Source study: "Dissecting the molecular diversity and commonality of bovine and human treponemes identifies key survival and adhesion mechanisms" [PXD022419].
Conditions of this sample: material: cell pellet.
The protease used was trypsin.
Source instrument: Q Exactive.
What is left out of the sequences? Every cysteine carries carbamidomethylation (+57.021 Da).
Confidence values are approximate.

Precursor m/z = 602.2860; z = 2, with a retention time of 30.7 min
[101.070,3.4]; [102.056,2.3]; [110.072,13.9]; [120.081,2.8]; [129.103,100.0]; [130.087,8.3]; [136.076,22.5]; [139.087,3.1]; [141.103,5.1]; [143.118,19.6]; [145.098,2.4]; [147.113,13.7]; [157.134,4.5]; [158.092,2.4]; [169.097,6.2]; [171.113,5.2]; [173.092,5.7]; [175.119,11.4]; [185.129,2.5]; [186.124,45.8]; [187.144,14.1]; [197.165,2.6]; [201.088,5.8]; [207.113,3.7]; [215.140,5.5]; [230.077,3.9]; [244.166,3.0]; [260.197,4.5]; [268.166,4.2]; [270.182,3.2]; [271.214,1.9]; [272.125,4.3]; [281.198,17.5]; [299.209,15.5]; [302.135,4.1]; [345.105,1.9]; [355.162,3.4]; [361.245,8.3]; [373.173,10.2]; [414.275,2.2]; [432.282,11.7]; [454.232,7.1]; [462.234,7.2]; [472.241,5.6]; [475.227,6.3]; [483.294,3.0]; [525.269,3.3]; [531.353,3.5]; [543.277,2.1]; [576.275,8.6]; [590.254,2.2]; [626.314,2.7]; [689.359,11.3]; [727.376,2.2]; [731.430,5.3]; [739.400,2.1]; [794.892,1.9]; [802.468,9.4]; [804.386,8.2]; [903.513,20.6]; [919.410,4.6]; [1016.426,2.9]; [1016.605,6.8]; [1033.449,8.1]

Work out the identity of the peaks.
- y1 +R, 175.119
- y4 +GTE, 462.234
- y5 +N, 576.275
- y6 +L, 689.359
- y7 +D, 804.386
- y8 +D, 919.410
- y9 +N, 1033.449
- b2 +GL, 171.113
- y1-NH3, 158.092
- y9-NH3, 1016.426
- a2, 143.118
- immonium E, 102.056

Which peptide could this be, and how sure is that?
GLNDDLNGTER (99%)
Further peaks fit a co-eluting peptide: GKITAEAVATIK, 2+, precursor 601.36. Ions: y1 147.113, b2 186.124, y2 260.197, b3 299.209, y3 361.245, y4 432.282, y5 531.353, y7 731.430, y8 802.468, y9 903.513, y10 1016.605